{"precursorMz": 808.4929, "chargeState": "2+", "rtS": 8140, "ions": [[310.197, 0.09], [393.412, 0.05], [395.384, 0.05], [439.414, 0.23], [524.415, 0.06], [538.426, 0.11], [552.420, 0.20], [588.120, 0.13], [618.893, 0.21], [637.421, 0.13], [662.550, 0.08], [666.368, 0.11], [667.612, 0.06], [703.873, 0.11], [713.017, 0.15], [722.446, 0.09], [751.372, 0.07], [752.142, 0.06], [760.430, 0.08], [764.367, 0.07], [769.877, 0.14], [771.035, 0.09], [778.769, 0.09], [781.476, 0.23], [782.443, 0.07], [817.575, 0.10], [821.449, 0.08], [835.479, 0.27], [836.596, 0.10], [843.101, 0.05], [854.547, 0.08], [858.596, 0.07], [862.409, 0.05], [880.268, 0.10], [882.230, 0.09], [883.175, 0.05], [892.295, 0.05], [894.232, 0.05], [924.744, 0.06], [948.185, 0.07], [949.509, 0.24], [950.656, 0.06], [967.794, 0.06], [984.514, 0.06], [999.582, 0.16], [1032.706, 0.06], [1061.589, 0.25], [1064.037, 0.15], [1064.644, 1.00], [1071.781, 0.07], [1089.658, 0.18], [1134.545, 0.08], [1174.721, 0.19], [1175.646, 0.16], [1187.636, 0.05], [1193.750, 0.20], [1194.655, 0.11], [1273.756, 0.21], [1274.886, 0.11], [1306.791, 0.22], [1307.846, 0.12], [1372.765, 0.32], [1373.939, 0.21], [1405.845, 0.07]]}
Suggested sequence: IPVIEPSVPELVVKP (0.99)
Modified residues: none; Mass error: +7.2 ppm; Explained intensity: 33%; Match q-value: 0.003; Protein match: Macrophage colony-stimulating factor 1 receptor (CSF1R, P07333); Location: 20-34; Taxon: Homo sapiens; Neutral mass: 1614.971 Da; Stretches of unproven order: I1-P2, I4-E5, P6-V8, P9-E10, L11-V12, K14-P15
Annotation: 781.476 y7, 1064.644 y10 +PSV, 1306.791 y12 +IE, 1405.845 y13 +V, 835.479 b8, 1061.589 b10 +PE, 1273.756 b12 +LV, 1372.765 b13 +V, 1175.646 y11-H2O

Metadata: The sample was taken from Homo sapiens. Sample details: material: tumor tissue; clinical group: clear cell renal cell carcinoma; extract: HLA class II peptides (Tü39 and L243 immunoprecipitation). Note that the peptides were measured with no protease digestion. Data were collected with CID fragmentation on LTQ Orbitrap.